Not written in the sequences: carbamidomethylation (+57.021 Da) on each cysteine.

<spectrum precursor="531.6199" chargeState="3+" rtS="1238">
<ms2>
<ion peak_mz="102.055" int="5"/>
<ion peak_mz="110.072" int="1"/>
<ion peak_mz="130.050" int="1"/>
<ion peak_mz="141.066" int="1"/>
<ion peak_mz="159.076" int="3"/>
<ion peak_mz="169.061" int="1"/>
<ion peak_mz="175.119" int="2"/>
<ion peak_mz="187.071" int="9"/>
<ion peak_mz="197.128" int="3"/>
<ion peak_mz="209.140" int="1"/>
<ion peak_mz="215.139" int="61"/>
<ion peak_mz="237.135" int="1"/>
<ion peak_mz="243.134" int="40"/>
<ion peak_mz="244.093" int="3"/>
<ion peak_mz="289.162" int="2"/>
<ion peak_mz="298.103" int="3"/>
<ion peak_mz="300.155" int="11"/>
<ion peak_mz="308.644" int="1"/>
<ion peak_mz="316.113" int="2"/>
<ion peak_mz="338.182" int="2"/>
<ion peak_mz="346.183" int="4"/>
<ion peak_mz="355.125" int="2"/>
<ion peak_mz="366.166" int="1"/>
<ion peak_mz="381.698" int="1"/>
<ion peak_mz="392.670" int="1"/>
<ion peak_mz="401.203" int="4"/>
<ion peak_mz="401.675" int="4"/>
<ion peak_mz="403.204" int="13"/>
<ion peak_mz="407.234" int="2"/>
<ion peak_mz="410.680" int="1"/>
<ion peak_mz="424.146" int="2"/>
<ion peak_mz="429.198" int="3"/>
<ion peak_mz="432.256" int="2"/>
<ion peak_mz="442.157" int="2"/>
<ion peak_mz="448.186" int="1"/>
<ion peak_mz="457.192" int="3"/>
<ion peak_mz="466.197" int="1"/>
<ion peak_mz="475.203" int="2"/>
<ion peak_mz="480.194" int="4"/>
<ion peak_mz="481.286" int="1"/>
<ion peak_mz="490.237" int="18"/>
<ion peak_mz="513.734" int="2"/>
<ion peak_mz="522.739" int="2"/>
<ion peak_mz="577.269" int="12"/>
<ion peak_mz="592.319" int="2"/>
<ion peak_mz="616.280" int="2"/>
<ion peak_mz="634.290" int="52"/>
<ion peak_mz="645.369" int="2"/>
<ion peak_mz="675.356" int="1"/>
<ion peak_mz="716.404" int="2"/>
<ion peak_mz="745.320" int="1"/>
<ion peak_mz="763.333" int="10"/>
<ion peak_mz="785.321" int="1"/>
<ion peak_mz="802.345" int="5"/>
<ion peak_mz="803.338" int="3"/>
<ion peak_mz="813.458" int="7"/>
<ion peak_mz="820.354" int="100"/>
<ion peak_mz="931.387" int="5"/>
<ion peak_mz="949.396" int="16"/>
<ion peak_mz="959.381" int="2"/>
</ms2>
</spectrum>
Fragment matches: 110.072 is H immonium | 175.119 is y1 | 209.140 is a2 | 237.135 is b2 | 338.182 is b7-H2O 2+ | 381.698 is b8-H2O 2+ | 432.256 is y4 | 592.319 is b6 | 645.369 is y6 | 675.356 is b7-H2O | 716.404 is y7 | 813.458 is y8
Rank 1: HVVAGQTSPANVVGTR
Confidence: strong
Formula: C67H113N23O22; Share of listed intensity explained: 5%; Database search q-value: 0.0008; From protein: Immunogenic protein MPT70 (mpt70, P9WNF5)

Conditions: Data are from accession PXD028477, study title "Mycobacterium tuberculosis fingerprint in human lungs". Organisms in this study: Homo sapiens and Mycobacterium tuberculosis H37Rv. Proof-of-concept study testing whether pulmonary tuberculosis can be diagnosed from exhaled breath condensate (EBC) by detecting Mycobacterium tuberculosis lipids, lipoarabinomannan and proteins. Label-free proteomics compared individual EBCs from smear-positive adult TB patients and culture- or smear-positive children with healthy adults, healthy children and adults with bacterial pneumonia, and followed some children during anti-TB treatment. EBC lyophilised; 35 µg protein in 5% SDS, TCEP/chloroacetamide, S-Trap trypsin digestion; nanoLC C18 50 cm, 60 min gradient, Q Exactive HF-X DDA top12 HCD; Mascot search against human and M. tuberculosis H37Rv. Sample details: material: exhaled breath condensate; extract: total protein, trypsin digest. Enzyme: trypsin. The spectra were recorded on Q Exactive HF-X.